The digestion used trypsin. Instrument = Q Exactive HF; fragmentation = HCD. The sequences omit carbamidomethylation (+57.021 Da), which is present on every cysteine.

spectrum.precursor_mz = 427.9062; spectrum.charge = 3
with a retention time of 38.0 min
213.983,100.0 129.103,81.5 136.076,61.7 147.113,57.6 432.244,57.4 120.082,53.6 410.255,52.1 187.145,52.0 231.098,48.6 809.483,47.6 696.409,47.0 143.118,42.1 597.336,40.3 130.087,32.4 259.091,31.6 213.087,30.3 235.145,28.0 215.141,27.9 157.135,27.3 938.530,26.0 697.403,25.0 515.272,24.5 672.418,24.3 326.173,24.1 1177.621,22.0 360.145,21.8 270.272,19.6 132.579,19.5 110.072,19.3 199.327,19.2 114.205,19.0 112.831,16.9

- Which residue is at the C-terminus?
  Lysine, written K.

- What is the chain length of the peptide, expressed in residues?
  Residues: 11.

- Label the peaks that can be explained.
  147.113 (y1), 597.336 (y5), 696.409 (y6), 809.483 (y7), 938.530 (y8), 215.141 (b2), 129.103 (y1-H2O), 130.087 (y1-NH3), 326.173 (b3-H2O), 187.145 (a2), 110.072 (H immonium)

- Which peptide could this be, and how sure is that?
  LTEELVEHIAK (confidence 99%)